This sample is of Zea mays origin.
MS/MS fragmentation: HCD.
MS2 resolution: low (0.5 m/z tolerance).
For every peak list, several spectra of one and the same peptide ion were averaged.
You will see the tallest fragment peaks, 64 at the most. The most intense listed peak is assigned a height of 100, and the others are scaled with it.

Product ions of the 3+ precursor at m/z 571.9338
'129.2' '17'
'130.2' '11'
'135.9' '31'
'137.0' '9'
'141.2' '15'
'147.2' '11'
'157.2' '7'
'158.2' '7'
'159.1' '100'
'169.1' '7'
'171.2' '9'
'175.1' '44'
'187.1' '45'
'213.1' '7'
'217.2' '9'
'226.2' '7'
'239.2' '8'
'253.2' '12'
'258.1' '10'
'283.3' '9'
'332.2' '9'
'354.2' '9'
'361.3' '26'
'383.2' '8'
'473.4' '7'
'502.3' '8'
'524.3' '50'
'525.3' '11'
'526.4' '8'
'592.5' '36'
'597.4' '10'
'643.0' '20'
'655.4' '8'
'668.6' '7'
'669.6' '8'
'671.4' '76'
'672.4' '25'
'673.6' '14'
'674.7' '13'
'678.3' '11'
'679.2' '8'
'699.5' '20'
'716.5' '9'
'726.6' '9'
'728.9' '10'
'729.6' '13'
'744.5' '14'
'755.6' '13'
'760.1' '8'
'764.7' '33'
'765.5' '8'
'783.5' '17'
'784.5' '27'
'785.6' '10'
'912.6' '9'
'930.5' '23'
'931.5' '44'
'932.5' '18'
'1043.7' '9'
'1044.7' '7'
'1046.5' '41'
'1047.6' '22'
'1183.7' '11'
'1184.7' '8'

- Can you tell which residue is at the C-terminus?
  Arginine (R)

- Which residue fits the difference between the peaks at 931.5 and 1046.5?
  Measured gap 115.0 versus residue mass 115.0: a match to aspartate (D).

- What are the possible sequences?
  DAATATHDFIFYADR [0.99]

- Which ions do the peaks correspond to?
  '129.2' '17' n/a
'130.2' '11' n/a
'135.9' '31' n/a
'137.0' '9' n/a
'141.2' '15' n/a
'147.2' '11' n/a
'157.2' '7' y1-18
'158.2' '7' y1-17
'159.1' '100' a2
'169.1' '7' b2-18
'171.2' '9' n/a
'175.1' '44' y1
'187.1' '45' b2
'213.1' '7' n/a
'217.2' '9' n/a
'226.2' '7' n/a
'239.2' '8' n/a
'253.2' '12' n/a
'258.1' '10' b3
'283.3' '9' n/a
'332.2' '9' n/a
'354.2' '9' n/a
'361.3' '26' y3
'383.2' '8' b8-18^2+
'473.4' '7' n/a
'502.3' '8' n/a
'524.3' '50' y4
'525.3' '11' y4 M+1
'526.4' '8' n/a
'592.5' '36' y9^2+
'597.4' '10' n/a
'643.0' '20' y10^2+
'655.4' '8' n/a
'668.6' '7' n/a
'669.6' '8' n/a
'671.4' '76' y5
'672.4' '25' y5 M+1
'673.6' '14' n/a
'674.7' '13' n/a
'678.3' '11' y11^2+
'679.2' '8' n/a
'699.5' '20' n/a
'716.5' '9' n/a
'726.6' '9' n/a
'728.9' '10' y12^2+
'729.6' '13' n/a
'744.5' '14' n/a
'755.6' '13' y13-18^2+
'760.1' '8' n/a
'764.7' '33' y13^2+
'765.5' '8' n/a
'783.5' '17' b8
'784.5' '27' y6
'785.6' '10' y6 M+1
'912.6' '9' n/a
'930.5' '23' b9
'931.5' '44' y7
'932.5' '18' y7 M+1
'1043.7' '9' n/a
'1044.7' '7' n/a
'1046.5' '41' y8
'1047.6' '22' y8 M+1
'1183.7' '11' y9
'1184.7' '8' y9 M+1

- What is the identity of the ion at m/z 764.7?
  The peak at m/z 764.7 is the ion y13^2+, which here means the last 13 residues (ATATHDFIFYADR), charge 2+.

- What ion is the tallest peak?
  At m/z 159.1: a2, corresponding to the first 2 residues (DA), charge 1+, minus CO.

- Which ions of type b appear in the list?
  b2, b3, b8 and b9.